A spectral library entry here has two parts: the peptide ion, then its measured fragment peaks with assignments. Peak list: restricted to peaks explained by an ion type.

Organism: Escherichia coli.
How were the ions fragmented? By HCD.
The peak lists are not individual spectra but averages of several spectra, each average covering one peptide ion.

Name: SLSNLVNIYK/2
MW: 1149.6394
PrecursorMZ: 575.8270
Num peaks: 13
84.081 86 K-NH3 immonium
86.097 863 L/I immonium
87.056 81 N immonium
129.102 115 y1-H2O
136.076 162 Y immonium
147.113 115 y1
173.128 999 a2
201.123 238 b2
202.082 91 internal-SN
310.176 132 y2
537.303 121 y4
636.371 106 y5
950.529 131 y8
Probability: 99%

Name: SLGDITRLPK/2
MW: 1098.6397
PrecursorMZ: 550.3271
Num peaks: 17
84.081 139 K-NH3 immonium
86.097 419 L/I immonium
129.102 171 y1-H2O
130.086 100 y1-NH3
147.113 176 y1
173.128 999 a2
201.123 253 b2
226.154 38 y2-H2O
244.165 144 y2
258.144 37 b3
373.171 57 b4
450.268 61 y8(2+)
614.398 106 y5
727.481 85 y6
743.400 35 b7
856.485 47 b8
899.529 238 y8
Probability: 99%

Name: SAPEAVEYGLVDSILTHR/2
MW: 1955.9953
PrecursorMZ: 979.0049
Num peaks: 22
136.075 77 Y immonium
169.095 80 internal-AP
175.117 255 y1
199.105 142 internal-PE-CO
227.100 565 internal-PE
367.157 146 b4-H2O
397.203 328 internal-PEAV
413.221 157 y3
438.194 258 b5-H2O
456.204 248 b5
526.244 237 internal-PEAVE
689.305 99 internal-PEAVEY
726.417 572 y6
841.444 356 y7
899.959 278 y16(2+)
940.509 487 y8
1053.593 209 y9
1110.611 999 y10
1273.673 896 y11
1384.717 123 y12-H2O
1402.713 955 y12
1501.779 379 y13
Probability: 99%